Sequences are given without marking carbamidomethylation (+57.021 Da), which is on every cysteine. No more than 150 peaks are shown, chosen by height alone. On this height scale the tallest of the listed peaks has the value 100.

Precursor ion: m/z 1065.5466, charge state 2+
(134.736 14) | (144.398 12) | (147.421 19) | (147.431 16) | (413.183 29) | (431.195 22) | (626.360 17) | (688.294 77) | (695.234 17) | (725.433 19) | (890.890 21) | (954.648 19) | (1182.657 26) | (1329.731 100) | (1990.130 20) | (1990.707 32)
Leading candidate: [Gln->pyro-Glu]-QAFTQEIFTEQVVTAHAVK (confidence 90%)
PTMs: cyclisation to pyroglutamate on the N-terminus
Molecular formula: C97H148N24O30
Monoisotopic mass: 2129.0793 Da
Error: -0.3 ppm
Bond coverage: 6 of 18
Observed mass: 2129.079 Da
Order taken from the database: Q1-T4, Q5-E6, T9-V12, T14-K19
Annotated peaks:
b4-18: 413.18
b4: 431.20
y6: 626.36
b6: 688.29
y7: 725.43
y11: 1182.66
y12: 1329.73

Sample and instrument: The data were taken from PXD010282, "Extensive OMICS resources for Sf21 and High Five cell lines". Organisms in this study: Spodoptera frugiperda and Trichoplusia ni. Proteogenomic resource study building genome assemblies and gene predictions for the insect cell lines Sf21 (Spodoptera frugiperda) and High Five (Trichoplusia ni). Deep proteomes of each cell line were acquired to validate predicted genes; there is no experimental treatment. Sample details: strain: High Five; material: cells; extract: tryptic peptides, high pH reversed-phase prefractionated; method: MaxQuant Andromeda peak list, HCD FTMS. Enzyme used for proteolysis: trypsin. Multiply charged fragments may be listed at their singly charged m/z, since the data were charge-deconvoluted.